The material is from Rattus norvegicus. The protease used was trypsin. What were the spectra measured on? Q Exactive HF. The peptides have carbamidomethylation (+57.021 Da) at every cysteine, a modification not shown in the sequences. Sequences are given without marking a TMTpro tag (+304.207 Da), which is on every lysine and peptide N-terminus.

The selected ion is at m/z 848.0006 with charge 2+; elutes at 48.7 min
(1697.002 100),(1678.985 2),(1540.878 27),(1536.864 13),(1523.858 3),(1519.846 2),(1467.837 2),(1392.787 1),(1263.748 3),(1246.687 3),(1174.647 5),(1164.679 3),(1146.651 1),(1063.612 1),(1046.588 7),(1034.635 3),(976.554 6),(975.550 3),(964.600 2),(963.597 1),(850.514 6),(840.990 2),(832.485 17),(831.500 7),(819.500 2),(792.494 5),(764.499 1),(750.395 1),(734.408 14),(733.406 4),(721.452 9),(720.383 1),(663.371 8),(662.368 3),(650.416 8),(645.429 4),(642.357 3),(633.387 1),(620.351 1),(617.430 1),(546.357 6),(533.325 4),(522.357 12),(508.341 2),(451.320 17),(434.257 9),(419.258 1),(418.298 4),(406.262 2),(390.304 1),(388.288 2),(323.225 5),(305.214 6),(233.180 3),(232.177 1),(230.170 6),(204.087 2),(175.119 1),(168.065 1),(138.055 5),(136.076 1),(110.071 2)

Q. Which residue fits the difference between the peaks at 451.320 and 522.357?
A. They sit 71.037 apart, and that matches alanine (A) (residue mass 71.037).

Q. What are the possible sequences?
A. EVEAIQAQAK, high

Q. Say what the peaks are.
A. 305.214 -> intact tag; 406.262 -> a1; 434.257 -> b1; 451.320 -> y1; 522.357 -> y2; 533.325 -> b2; 633.387 -> y3-NH3; 650.416 -> y3; 662.368 -> b3; 721.452 -> y4; 733.406 -> b4; 832.485 -> y5-NH3

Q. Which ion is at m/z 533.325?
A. The ion observed at m/z 533.325 is b2. It represents the first 2 residues (EV), charge 1+.

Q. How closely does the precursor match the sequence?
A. From the calculated m/z, 848.0003, an error of +0.4 ppm follows.

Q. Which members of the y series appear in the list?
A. y1, y2, y3 and y4.

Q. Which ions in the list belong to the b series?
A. b1, b2, b3 and b4.